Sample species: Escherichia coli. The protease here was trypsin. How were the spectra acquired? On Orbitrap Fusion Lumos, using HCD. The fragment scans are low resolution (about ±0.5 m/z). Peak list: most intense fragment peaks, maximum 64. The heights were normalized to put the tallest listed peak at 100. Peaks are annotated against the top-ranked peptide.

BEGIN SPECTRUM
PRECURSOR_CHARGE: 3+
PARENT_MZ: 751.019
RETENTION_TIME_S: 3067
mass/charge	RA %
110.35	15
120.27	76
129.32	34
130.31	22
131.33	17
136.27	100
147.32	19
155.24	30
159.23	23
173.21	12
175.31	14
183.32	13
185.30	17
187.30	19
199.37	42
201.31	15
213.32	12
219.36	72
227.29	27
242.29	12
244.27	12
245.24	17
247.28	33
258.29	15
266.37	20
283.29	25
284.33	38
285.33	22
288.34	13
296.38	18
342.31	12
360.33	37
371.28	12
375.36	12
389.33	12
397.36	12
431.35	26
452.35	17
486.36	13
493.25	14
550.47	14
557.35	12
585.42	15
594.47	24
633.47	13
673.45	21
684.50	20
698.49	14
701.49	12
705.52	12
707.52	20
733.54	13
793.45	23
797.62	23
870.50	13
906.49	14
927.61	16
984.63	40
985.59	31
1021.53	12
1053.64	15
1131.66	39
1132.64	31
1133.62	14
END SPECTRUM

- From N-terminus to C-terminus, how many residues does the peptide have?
  Peptide length = 20 residues.

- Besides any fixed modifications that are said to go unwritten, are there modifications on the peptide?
  Affirmative: oxidation on M1.

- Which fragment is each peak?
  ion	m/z
y1	147.32
y2	284.33
y3	431.35
y4	594.47
y5	707.52
y6	870.50
y7	927.61
y8	984.63
y9	1131.66
b2	247.28
b3	360.33
b6	633.47
b10	1021.53
y1-H2O	129.32
b3-H2O	342.31
b5-H2O	486.36
a2	219.36
immonium F	120.27
immonium Y	136.27
y8 isotope	985.59
y9 isotope	1132.64

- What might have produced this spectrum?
  1. M[+15.9949]VLSGEGSDEVFGGYLYFHK: 0.99

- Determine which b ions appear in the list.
  b2, b3, b6 and b10.

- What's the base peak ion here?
  The annotation at m/z 136.27 is immonium Y, which stands for the immonium ion of tyrosine.